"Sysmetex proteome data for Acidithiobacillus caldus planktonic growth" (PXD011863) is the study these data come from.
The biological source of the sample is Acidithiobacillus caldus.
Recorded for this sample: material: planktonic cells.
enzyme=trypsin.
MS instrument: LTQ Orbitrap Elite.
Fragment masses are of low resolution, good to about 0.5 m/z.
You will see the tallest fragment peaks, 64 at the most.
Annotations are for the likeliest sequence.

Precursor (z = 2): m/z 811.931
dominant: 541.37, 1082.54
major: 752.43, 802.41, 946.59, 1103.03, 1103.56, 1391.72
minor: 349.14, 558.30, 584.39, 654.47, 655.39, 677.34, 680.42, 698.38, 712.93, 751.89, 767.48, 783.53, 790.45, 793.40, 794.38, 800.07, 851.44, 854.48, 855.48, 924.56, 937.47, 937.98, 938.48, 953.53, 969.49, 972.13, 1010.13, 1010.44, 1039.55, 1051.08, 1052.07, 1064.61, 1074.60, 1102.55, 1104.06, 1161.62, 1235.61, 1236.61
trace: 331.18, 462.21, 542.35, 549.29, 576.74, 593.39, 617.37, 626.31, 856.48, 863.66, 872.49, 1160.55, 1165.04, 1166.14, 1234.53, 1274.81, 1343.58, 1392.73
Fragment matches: y5 at 541.37 | y6 at 654.47 | y7 at 783.53 | y8 at 946.59 | y9 at 1074.60 | y10 at 1161.62 | b3 at 349.14 | b4 at 462.21 | b5 at 549.29 | b6 at 677.34 | b8 at 969.49 | b9 at 1082.54 | b12 at 1391.72 | b9-H2O at 1064.61 | y5 isotope at 542.35 | y6 isotope at 655.39 | b12 isotope at 1392.73
Proposed sequence: GYQISQYEIPIVGR
How sure: very high, 99%
Calculated monoisotopic mass: 1621.8464 Da | Intensity explained: 44% | Bond coverage: 8 of 13 | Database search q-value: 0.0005 | From protein: Aspartyl/glutamyl-tRNA(Asn/Gln) amidotransferase subunit B (gatB, A0A1E7YM03) | Order not fixed by the main ion series: G1-Q3, P10-V12, G13-R14